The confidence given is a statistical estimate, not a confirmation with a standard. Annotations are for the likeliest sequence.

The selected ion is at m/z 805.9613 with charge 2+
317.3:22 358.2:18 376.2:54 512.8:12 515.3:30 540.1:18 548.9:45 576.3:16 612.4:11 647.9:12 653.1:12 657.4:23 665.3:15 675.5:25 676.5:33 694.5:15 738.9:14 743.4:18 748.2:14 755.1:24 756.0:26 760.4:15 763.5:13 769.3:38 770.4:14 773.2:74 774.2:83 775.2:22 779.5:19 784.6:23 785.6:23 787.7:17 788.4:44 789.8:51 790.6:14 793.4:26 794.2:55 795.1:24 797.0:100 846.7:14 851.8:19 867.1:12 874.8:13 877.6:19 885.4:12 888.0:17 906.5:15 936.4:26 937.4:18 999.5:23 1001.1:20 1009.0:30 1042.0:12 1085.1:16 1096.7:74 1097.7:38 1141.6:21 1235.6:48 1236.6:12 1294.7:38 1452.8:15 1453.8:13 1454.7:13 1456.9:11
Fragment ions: y1+ (376.2), y4+ (675.5), y5+ (788.4), y7+ (999.5), y8+ (1096.7), y8++ (548.9), y10+ (1294.7), y10++ (647.9), b1+ (317.3), b3+ (515.3), b4+ (612.4), b7+ (936.4), b10+ (1235.6), y1-H2O+ (358.2), parent-H2O++ (797.0), b7+ isotope (937.4), y8+ isotope (1097.7), b10+ isotope (1236.6)
Top candidate: (tmt)-SPTPPNLPSDK(tmt) (almost certain)
Mods: a TMT 6/10/11-plex tag on the N-terminus and a TMT 6/10/11-plex tag on K11; Elemental formula: C66[13C]8H121N15[15N]2O22; Calculated mass: 1609.9081 Da; Cleavages seen: 6 of 10; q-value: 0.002; Precursor neutral mass: 1609.908 Da

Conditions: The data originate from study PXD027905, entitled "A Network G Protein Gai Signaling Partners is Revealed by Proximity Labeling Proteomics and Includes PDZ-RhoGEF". The sample comes from Homo sapiens. The proteins had been digested by trypsin. Mass spectrometer Orbitrap Fusion, fragmentation CID. Fragments were measured at unit resolution, so match them within 0.5 m/z.